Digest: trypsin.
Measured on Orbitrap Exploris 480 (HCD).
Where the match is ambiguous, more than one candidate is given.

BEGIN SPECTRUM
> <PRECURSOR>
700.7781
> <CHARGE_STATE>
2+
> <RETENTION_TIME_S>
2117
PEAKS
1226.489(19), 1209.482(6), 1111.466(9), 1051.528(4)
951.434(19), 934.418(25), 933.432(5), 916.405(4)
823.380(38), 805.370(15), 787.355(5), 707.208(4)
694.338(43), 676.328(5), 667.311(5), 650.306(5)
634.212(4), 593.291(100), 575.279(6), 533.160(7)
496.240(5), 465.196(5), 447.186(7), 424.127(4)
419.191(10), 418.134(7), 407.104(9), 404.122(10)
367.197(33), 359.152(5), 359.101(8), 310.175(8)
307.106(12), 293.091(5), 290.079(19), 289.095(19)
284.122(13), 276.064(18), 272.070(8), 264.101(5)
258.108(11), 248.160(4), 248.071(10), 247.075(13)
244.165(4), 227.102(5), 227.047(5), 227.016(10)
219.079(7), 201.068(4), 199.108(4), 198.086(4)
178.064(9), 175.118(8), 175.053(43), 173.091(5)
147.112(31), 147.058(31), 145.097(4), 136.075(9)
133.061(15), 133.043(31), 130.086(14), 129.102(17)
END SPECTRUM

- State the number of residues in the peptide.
  Residue count: 11.

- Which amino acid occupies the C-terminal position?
  It is lysine (K).

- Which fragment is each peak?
  147.11 y1, 310.18 y2, 367.20 y3, 496.24 y4, 593.29 y5, 694.34 y6, 823.38 y7, 951.43 y8, 1111.47 y9, 1226.49 y10, 175.05 b1, 290.08 b2, 707.21 b5, 129.10 y1-18, 130.09 y1-17, 575.28 y5-18, 676.33 y6-18, 805.37 y7-18, 933.43 y8-18, 934.42 y8-17, 1209.48 y10-17, 272.07 b2-18, 147.06 a1, 199.11 int(TP), 227.10 int(PE), 248.07 int(DC(+57.02)-28), 258.11 int(QE), 276.06 int(DC(+57.02)), 284.12 int(PEG), 289.10 int(C(+57.02)Q), 359.15 int(QET), 404.12 int(DC(+57.02)Q), 447.19 int(PEGY), 533.16 int(DC(+57.02)QE), 133.04 Imm-C(cam), 136.08 Imm-Y

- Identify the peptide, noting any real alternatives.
  (+43.01)-MDC(+57.02)QETPEGYK
Confidence: 0.85